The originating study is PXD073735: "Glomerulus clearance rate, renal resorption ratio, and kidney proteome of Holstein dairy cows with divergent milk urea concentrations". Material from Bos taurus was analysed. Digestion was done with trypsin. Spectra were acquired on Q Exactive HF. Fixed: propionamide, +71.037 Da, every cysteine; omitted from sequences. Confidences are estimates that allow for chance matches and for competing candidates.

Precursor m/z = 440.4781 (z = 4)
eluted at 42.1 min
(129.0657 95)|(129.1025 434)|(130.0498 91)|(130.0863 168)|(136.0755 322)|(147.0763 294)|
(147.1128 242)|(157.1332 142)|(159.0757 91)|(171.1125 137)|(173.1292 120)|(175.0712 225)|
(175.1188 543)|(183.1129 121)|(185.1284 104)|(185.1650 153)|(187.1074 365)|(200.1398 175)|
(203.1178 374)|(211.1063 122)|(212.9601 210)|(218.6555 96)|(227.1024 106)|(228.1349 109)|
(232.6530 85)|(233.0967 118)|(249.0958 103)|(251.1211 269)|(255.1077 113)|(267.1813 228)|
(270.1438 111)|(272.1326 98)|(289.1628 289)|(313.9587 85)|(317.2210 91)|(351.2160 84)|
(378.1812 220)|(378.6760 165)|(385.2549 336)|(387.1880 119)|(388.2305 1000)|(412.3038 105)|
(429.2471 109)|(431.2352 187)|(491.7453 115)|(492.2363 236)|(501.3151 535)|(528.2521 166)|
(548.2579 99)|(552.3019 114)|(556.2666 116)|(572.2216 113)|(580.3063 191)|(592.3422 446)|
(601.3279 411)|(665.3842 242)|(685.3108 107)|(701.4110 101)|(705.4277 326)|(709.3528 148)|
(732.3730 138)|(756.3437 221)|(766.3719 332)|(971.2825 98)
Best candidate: QHADHLALNEEIVNR 90%
PTMs: none
Chemical formula: C74H119N25O25
Calculated monoisotopic mass: 1757.8809 Da
Error: +1.4 ppm
Matched intensity: 31%
Bonds covered: 5 of 14
Taxon: Bos taurus
Neutral mass: 1757.883 Da
Stretches of unproven order: Q1-A7, L8-E11
Peak assignments:
y1 175.1188
y2 289.1628
y3 388.2305
y4 501.3151
b7 2+ 387.1880
y2-NH3 272.1326
b2-NH3 249.0958
b5-NH3 572.2216
b6-NH3 685.3108
b7-NH3 756.3437
b7-H2O 2+ 378.1812
b7-NH3 2+ 378.6760
b9-H2O 2+ 491.7453
b9-NH3 2+ 492.2363
b10-H2O 2+ 556.2666